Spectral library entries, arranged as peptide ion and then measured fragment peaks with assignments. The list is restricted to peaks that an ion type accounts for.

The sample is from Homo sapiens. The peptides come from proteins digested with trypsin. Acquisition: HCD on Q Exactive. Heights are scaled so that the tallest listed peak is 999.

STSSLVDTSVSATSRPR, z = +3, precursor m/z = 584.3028
- mz: 638.335; i: 999; id: y12++
- mz: 781.909; i: 914; id: y15++
- mz: 531.287; i: 735; id: y10++
- mz: 588.799; i: 636; id: y11++
- mz: 738.391; i: 448; id: y14++
- mz: 694.874; i: 336; id: y13++
- mz: 161.092; i: 308; id: a2
- mz: 189.087; i: 266; id: b2
- mz: 171.076; i: 254; id: b2-H2O
- mz: 270.145; i: 245; id: int(SSL-H2O)
- mz: 175.118; i: 153; id: y1
- mz: 272.172; i: 150; id: y2
- mz: 345.139; i: 147; id: b4-H2O
- mz: 757.391; i: 137; id: y7-NH3
- mz: 774.411; i: 131; id: y7
- mz: 258.108; i: 129; id: b3-H2O
- mz: 201.123; i: 129; id: int(SL)
- mz: 173.129; i: 90; id: int(SL-CO)
- mz: 288.155; i: 85; id: int(SSL)
- mz: 772.906; i: 85; id: y15-H2O++
- mz: 943.485; i: 80; id: y9-NH3
- mz: 1159.568; i: 79; id: y11-NH3
- mz: 522.288; i: 69; id: y10-H2O++
- mz: 480.764; i: 68; id: y9++
- mz: 458.221; i: 64; id: b5-H2O
Confidence: 99%

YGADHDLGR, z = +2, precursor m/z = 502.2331
- mz: 136.076; i: 999; id: imm. Y
- mz: 420.701; i: 789; id: y8++
- mz: 597.309; i: 609; id: y5
- mz: 460.251; i: 507; id: y4
- mz: 345.224; i: 503; id: y3
- mz: 221.092; i: 459; id: b2
- mz: 840.397; i: 454; id: y8
- mz: 299.159; i: 429; id: y5++
- mz: 175.119; i: 363; id: y1
- mz: 356.671; i: 311; id: y6++
- mz: 712.332; i: 280; id: y6
- mz: 392.190; i: 262; id: y7++
- mz: 232.140; i: 166; id: y2
- mz: 783.371; i: 141; id: y7
- mz: 253.092; i: 123; id: int(DH)
- mz: 493.722; i: 115; id: p-NH3++
- mz: 411.697; i: 105; id: y8-H2O++
- mz: 493.229; i: 103; id: p-H2O++
- mz: 193.097; i: 101; id: a2
- mz: 171.112; i: 94; id: int(LG)
- mz: 347.667; i: 91; id: y6-H2O++
- mz: 292.129; i: 83; id: b3
- mz: 158.092; i: 73; id: y1-NH3
- mz: 659.239; i: 71; id: b6
- mz: 215.114; i: 65; id: y2-NH3
- mz: 143.117; i: 63; id: int(LG-CO)
- mz: 368.119; i: 63; id: int(DHD)
- mz: 407.157; i: 55; id: b4
- mz: 544.214; i: 47; id: b5
Confidence: 99%

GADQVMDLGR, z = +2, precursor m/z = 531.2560
- mz: 591.291; i: 999; id: y5
- mz: 345.224; i: 797; id: y3
- mz: 690.358; i: 666; id: y6
- mz: 244.093; i: 653; id: b3
- mz: 460.251; i: 333; id: y4
- mz: 129.066; i: 234; id: b2
- mz: 175.119; i: 175; id: y1
- mz: 232.140; i: 159; id: y2
- mz: 801.393; i: 156; id: y7-NH3
- mz: 933.444; i: 143; id: y8
- mz: 818.422; i: 120; id: y7
- mz: 372.150; i: 90; id: b4
- mz: 226.082; i: 78; id: b3-H2O
- mz: 443.226; i: 61; id: y4-NH3
- mz: 400.706; i: 58; id: y7-H2O++
- mz: 574.266; i: 55; id: y5-NH3
- mz: 215.114; i: 52; id: y2-NH3
- mz: 343.161; i: 52; id: int(DQV)
- mz: 355.125; i: 44; id: b4-NH3
- mz: 354.140; i: 42; id: b4-H2O
- mz: 471.220; i: 40; id: b5
- mz: 315.130; i: 38; id: int(ADQ)
- mz: 158.092; i: 33; id: y1-NH3
- mz: 187.072; i: 33; id: int(AD)
- mz: 328.196; i: 30; id: y3-NH3
- mz: 346.143; i: 30; id: int(VMD)
- mz: 453.212; i: 27; id: b5-H2O
- mz: 200.139; i: 22; id: int(QV-CO)
- mz: 228.133; i: 22; id: int(QV)
Confidence: 99%

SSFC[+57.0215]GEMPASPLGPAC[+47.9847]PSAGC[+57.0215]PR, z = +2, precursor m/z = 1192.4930
- mz: 744.344; i: 999; id: y7
- mz: 489.223; i: 896; id: y4
- mz: 272.171; i: 296; id: y2
- mz: 560.260; i: 131; id: y5
- mz: 432.202; i: 108; id: y3
- mz: 347.102; i: 86; id: int(C[+57.0215]GE)
- mz: 1120.451; i: 85; id: y11
- mz: 1330.583; i: 79; id: y13
- mz: 255.145; i: 69; id: y2-NH3
- mz: 175.118; i: 45; id: y1
- mz: 647.293; i: 44; id: y6
- mz: 726.333; i: 43; id: y7-H2O
- mz: 650.220; i: 40; id: b6-H2O
- mz: 308.107; i: 36; id: int(FC[+57.0215])
- mz: 120.081; i: 34; id: imm. F
- mz: 1585.711; i: 33; id: y16
- mz: 1054.397; i: 31; id: b10
- mz: 668.233; i: 30; id: b6
- mz: 466.264; i: 30; id: int(PASPL)
- mz: 133.043; i: 28; id: imm. C(cam)
- mz: 256.129; i: 27; id: int(PAS)
- mz: 494.171; i: 27; id: int(FC[+57.0215]GE)
- mz: 478.143; i: 27; id: int(C[+57.0215]GEM)
- mz: 799.272; i: 26; id: b7
- mz: 304.129; i: 26; id: b3-H2O
- mz: 781.261; i: 25; id: b7-H2O
- mz: 482.170; i: 24; id: b4
- mz: 523.285; i: 24; id: int(PASPLG)
- mz: 1063.432; i: 24; id: y10
- mz: 218.059; i: 22; id: int(C[+57.0215]G)
- mz: 521.180; i: 18; id: b5-H2O
- mz: 387.169; i: 18; id: int(MPAS)
- mz: 895.338; i: 17; id: y8
Confidence: 90%